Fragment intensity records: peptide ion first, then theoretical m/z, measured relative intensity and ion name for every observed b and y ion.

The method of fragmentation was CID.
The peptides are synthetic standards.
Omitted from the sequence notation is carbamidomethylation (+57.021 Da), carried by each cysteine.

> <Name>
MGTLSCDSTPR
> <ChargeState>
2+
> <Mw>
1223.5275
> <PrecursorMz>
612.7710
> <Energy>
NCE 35
m/e;norm. int.;Ion
175.119;36;y(1)
189.069;14;b(2)
272.172;379;y(2)
288.143;12;y(5)++
290.117;190;b(3)
368.158;15;y(6)++
373.219;184;y(3)
403.201;83;b(4)
460.251;261;y(4)
468.216;151;y(8)++
490.233;180;b(5)
518.740;252;y(9)++
547.251;191;y(10)++
575.278;241;y(5)
650.264;105;b(6)
735.309;699;y(6)
765.291;213;b(7)
822.341;999;y(7)
852.323;138;b(8)
935.425;402;y(8)
953.370;85;b(9)
1036.473;54;y(9)
1050.423;39;b(10)
1093.494;67;y(10)

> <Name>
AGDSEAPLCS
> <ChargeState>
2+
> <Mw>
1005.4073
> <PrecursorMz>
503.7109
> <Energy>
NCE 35
m/e;norm. int.;Ion
244.093;14;b(3)
266.081;88;y(2)
331.125;16;b(4)
379.165;20;y(3)
460.167;333;b(5)
476.217;999;y(4)
531.205;841;b(6)
547.254;385;y(5)
628.257;18;b(7)
676.297;11;y(6)
741.341;142;b(8)
763.329;54;y(7)
878.356;2;y(8)
901.372;184;b(9)
935.378;2;y(9)

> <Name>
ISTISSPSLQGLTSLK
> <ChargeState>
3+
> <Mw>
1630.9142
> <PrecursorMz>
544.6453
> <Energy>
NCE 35
m/e;norm. int.;Ion
174.118;5;y(3)++
201.123;137;b(2)
224.642;7;y(4)++
260.197;61;y(2)
281.184;11;y(5)++
302.171;35;b(3)
309.695;1;y(6)++
347.229;81;y(3)
373.724;248;y(7)++
415.255;190;b(4)
430.266;215;y(8)++
448.277;186;y(4)
502.287;92;b(5)
522.308;393;y(10)++
561.361;118;y(5)
565.824;95;y(11)++
589.319;85;b(6)
609.340;208;y(12)++
618.382;898;y(6)
665.882;132;y(13)++
686.372;105;b(7)
716.406;999;y(14)++
746.441;365;y(7)
759.922;343;y(15)++
773.404;140;b(8)
859.525;39;y(8)
886.488;51;b(9)
946.557;17;y(9)
1014.547;10;b(10)
1043.609;15;y(10)
1071.568;9;b(11)
1130.642;3;y(11)
1184.652;2;b(12)
1217.674;6;y(12)

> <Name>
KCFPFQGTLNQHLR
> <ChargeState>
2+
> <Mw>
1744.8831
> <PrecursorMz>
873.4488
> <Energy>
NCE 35
m/e;norm. int.;Ion
288.203;46;y(2)
289.133;38;b(2)
425.262;71;y(3)
433.205;3;b(7)++
436.201;85;b(3)
441.251;7;y(7)++
533.254;19;b(4)
533.791;19;y(9)++
540.271;20;b(9)++
553.320;87;y(4)
597.292;14;b(10)++
607.325;37;y(10)++
655.852;320;y(11)++
661.322;19;b(11)++
667.363;138;y(5)
680.323;54;b(5)
729.386;348;y(12)++
729.851;348;b(12)++
780.448;103;y(6)
808.381;146;b(6)
809.401;776;y(13)++
881.495;75;y(7)
938.517;573;y(8)
966.450;37;b(8)
1066.575;239;y(9)
1079.534;46;b(9)
1193.577;65;b(10)
1213.644;93;y(10)
1310.696;999;y(11)
1321.636;33;b(11)
1457.765;188;y(12)
1458.695;118;b(12)
1571.779;83;b(13)
1617.795;38;y(13)

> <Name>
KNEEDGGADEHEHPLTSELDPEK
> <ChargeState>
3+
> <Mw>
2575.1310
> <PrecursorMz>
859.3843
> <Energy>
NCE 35
m/e;norm. int.;Ion
243.145;46;b(2)
251.119;5;b(4)++
276.155;20;y(2)
301.163;37;y(5)++
337.143;42;b(6)++
372.188;44;b(3)
373.208;341;y(3)
409.201;11;y(7)++
458.686;27;b(9)++
488.235;44;y(4)
501.230;45;b(4)
516.266;93;y(9)++
523.207;30;b(10)++
591.737;17;b(11)++
601.319;60;y(5)
616.257;129;b(5)
633.322;147;y(11)++
656.258;105;b(12)++
673.279;30;b(6)
697.844;5;y(12)++
724.787;192;b(13)++
730.300;67;b(7)
730.362;67;y(6)
766.373;171;y(13)++
773.314;54;b(14)++
801.337;25;b(8)
817.394;108;y(7)
829.856;189;b(15)++
830.894;264;y(14)++
880.380;29;b(16)++
916.364;183;b(9)
918.441;76;y(8)
923.896;24;b(17)++
923.926;24;y(16)++
952.437;22;y(17)++
980.948;395;y(18)++
988.417;40;b(18)++
1031.526;43;y(9)
1038.461;143;y(19)++
1044.959;163;b(19)++
1045.407;163;b(10)
1102.472;999;b(20)++
1128.578;365;y(10)
1150.999;56;b(21)++
1167.504;120;y(21)++
1182.466;34;b(11)
1215.520;90;b(22)++
1224.525;340;y(22)++
1265.637;95;y(11)
1311.508;115;b(12)
1448.567;30;b(13)
1531.739;17;y(13)
1660.781;22;y(14)
1775.808;7;y(15)

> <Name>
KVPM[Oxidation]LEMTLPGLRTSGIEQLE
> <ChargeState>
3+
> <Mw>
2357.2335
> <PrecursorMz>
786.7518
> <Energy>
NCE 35
m/e;norm. int.;Ion
228.171;4;b(2)
261.145;56;y(2)
293.175;2;b(5)++
325.223;14;b(3)
389.203;12;y(3)
473.740;25;b(8)++
518.246;59;y(4)
530.282;142;b(9)++
573.312;2;y(10)++
578.809;9;b(10)++
585.343;4;b(5)
607.320;3;b(11)++
631.330;20;y(5)
650.349;166;y(12)++
663.862;41;b(12)++
688.351;24;y(6)
714.385;9;b(6)
741.912;85;b(13)++
757.415;19;y(14)++
775.383;35;y(7)
792.436;5;b(14)++
822.935;4;y(15)++
835.952;68;b(15)++
845.426;14;b(7)
864.463;59;b(16)++
876.431;26;y(8)
887.456;3;y(16)++
921.005;626;b(17)++
946.474;18;b(8)
985.526;247;b(18)++
1017.516;2;y(18)++
1032.532;33;y(9)
1049.555;999;b(19)++
1059.558;148;b(9)
1066.042;26;y(19)++
1106.097;343;b(20)++
1115.577;83;y(20)++
1145.616;3;y(10)
1156.610;2;b(10)
1202.638;4;y(11)
1213.632;4;b(11)
1299.690;65;y(12)
1326.716;3;b(12)

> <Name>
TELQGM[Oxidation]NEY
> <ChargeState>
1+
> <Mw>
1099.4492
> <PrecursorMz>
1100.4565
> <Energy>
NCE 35
m/e;norm. int.;Ion
344.182;18;b(3)
425.167;28;y(3)
472.240;38;b(4)
529.262;24;b(5)
572.202;58;y(4)
629.224;233;y(5)
676.297;158;b(6)
757.282;303;y(6)
790.340;155;b(7)
870.366;905;y(7)
919.383;999;b(8)
999.409;10;y(8)

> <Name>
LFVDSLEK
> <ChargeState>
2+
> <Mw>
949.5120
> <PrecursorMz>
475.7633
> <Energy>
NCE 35
m/e;norm. int.;Ion
147.113;5;y(1)
261.160;510;b(2)
276.155;13;y(2)
296.153;1;y(5)++
345.687;7;y(6)++
360.228;64;b(3)
389.239;6;y(3)
419.221;21;y(7)++
562.287;3;b(5)
591.298;233;y(5)
675.371;6;b(6)
690.367;999;y(6)
804.414;18;b(7)
837.435;121;y(7)